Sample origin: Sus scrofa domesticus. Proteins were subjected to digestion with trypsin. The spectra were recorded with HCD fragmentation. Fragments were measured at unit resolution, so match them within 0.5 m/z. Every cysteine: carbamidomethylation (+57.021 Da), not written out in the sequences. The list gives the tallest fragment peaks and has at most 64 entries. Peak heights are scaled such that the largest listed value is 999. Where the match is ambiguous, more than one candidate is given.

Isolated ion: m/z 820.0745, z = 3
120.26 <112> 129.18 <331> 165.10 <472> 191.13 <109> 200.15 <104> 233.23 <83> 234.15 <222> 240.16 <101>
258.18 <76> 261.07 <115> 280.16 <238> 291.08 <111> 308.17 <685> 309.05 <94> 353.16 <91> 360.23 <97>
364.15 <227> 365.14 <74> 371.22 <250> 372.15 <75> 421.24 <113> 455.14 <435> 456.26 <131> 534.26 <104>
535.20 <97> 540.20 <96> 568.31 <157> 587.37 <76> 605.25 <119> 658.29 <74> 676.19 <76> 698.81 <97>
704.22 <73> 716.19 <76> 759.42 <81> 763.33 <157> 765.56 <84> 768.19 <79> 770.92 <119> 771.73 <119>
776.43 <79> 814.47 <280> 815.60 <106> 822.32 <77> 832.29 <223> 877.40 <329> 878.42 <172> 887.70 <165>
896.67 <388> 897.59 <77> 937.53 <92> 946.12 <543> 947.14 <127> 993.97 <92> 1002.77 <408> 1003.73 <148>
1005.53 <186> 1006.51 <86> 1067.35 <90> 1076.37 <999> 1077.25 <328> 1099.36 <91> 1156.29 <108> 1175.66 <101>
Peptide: FCFLVEKQCAVAKNSAAYHSK (0.99)
Elemental formula: C109H168N30O31S2; Explained intensity: 63%; Bond coverage: 16 of 20; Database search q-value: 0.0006; Observed mass: 2457.202 Da
Annotation:
  1076.37 y(19)^2
  308.17 b(2)
  946.12 y(17)^2
  455.14 b(3)
  1002.77 y(18)^2
  896.67 y(16)^2
  129.18 y(1)-H2O
  877.40 y(8)
  814.47 parent-H2O^3
  371.22 y(3)
  280.16 a(2)
  832.29 y(15)^2
  234.15 y(2)
  1005.53 y(9)
  878.42 y(8) iso1
  568.31 b(4)
  763.33 y(7)
  456.26 b(3) iso1
  605.25 y(5)
  1156.29 y(20)^2
  534.26 y(4)
  1175.66 y(11)
  353.16 y(3)-H2O
  1006.51 y(9) iso1
  768.19 y(14)^2
  587.37 y(5)-H2O
  372.15 y(3) iso1
  658.29 y(6)-H2O
  704.22 y(13)^2